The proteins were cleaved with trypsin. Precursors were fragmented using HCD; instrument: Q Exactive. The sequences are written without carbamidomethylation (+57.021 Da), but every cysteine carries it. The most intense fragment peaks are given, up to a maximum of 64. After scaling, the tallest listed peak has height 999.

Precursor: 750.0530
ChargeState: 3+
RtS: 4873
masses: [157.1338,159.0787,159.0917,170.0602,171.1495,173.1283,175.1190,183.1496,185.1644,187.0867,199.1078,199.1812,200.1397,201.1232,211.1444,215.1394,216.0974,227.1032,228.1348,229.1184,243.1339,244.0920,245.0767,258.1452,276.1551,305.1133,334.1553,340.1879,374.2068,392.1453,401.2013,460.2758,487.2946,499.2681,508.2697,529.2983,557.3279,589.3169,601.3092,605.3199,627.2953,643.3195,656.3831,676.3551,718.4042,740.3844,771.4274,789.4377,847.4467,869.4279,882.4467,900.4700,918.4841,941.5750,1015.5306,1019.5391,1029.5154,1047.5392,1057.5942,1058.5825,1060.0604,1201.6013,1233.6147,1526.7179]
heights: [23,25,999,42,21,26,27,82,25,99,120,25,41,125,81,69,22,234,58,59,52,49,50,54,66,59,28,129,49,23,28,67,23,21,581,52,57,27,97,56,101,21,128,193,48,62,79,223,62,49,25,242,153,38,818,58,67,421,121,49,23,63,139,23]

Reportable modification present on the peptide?
No modification to report.

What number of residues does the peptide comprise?
Length: 19 residues.

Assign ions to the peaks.
276.16 y(2)+ +EK; 460.28 y(4)+ +AI; 589.32 y(5)+ +E; 676.36 y(6)+ +S; 789.44 y(7)+ +I; 918.48 y(8)+ +E; 1015.53 y(9)+ +P; 508.27 y(9)++; 1201.60 y(10)+ +W; 601.31 y(10)++; 557.33 b(5)+; 771.43 b(7)+ +VD; 900.47 b(8)+ +E; 1047.54 b(9)+ +F; 1233.61 b(10)+ +W; 258.15 y(2)-H2O+; 499.27 y(9)-H2O++; 340.19 b(3)-NH3+; 882.45 b(8)-H2O+; 1029.52 b(9)-H2O+; 1019.54 a(9)+; 173.13 SI-CO internal; 199.11 PE-CO internal; 201.12 SI internal; 215.14 EI-CO internal; 227.10 PE internal; 229.12 LD internal; 243.13 EI internal; 245.08 DE internal; 334.16 FW internal; 392.15 DEF internal; 401.20 ISEA internal; 627.30 PEISEA internal; 159.09 imm W

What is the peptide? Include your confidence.
KLDSIVDEFWPEISEAIEK
Certainty: 0.99
Other contenders: -

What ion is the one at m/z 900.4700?
m/z 900.4700 is labelled b(8)+, which refers to the first 8 residues (KLDSIVDE), charge 1+.

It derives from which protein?
26S proteasome non-ATPase regulatory subunit 1 (PSYICH_LOCUS12569, A0A9P0D726), residues 27 to 45.

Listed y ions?
y2, y4, y5, y6, y7, y8, y9 and y10.